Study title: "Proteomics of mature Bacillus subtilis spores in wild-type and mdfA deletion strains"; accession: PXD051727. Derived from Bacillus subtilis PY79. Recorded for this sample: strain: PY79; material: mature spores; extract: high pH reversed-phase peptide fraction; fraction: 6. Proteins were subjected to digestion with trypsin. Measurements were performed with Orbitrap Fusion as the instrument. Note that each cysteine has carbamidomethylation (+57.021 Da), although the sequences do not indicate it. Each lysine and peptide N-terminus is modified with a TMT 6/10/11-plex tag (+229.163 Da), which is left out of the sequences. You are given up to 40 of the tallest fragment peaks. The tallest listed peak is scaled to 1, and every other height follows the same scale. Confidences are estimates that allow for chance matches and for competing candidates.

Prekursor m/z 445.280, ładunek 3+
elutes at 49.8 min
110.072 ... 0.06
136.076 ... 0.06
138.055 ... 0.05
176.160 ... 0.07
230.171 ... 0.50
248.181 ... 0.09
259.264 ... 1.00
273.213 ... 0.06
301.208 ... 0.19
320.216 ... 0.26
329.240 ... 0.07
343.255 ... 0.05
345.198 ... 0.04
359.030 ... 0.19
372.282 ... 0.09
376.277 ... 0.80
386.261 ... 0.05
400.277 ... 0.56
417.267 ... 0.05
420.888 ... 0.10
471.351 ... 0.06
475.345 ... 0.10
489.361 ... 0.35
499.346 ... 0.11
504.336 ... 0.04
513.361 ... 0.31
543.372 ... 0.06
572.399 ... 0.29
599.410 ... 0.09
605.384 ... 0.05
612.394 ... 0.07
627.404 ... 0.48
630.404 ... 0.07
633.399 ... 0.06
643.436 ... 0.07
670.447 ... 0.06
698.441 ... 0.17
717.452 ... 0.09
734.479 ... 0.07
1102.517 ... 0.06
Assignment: AVINAM[+15.9949]IK
Chance of being right: 99%
Monoisotopic mass: 1332.8205 Da; Bonds covered: 7 of 7; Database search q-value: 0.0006; Taxon: Bacillus subtilis
Peaks accounted for:
110.072 ... 0.06 [none]
136.076 ... 0.06 [none]
138.055 ... 0.05 [none]
176.160 ... 0.07 [none]
230.171 ... 0.50 [tag ion]
248.181 ... 0.09 [none]
259.264 ... 1.00 [none]
273.213 ... 0.06 [a1]
301.208 ... 0.19 [b1]
320.216 ... 0.26 [none]
329.240 ... 0.07 [none]
343.255 ... 0.05 [none]
345.198 ... 0.04 [none]
359.030 ... 0.19 [none]
372.282 ... 0.09 [a2]
376.277 ... 0.80 [y1]
386.261 ... 0.05 [none]
400.277 ... 0.56 [b2]
417.267 ... 0.05 [none]
420.888 ... 0.10 [none]
471.351 ... 0.06 [y2-H2O]
475.345 ... 0.10 [none]
489.361 ... 0.35 [y2]
499.346 ... 0.11 [none]
504.336 ... 0.04 [none]
513.361 ... 0.31 [b3]
543.372 ... 0.06 [none]
572.399 ... 0.29 [y3-CH4SO]
599.410 ... 0.09 [a4]
605.384 ... 0.05 [none]
612.394 ... 0.07 [none]
627.404 ... 0.48 [b4]
630.404 ... 0.07 [none]
633.399 ... 0.06 [none]
643.436 ... 0.07 [y4-CH4SO]
670.447 ... 0.06 [a5]
698.441 ... 0.17 [b5]
717.452 ... 0.09 [none]
734.479 ... 0.07 [none]
1102.517 ... 0.06 [none]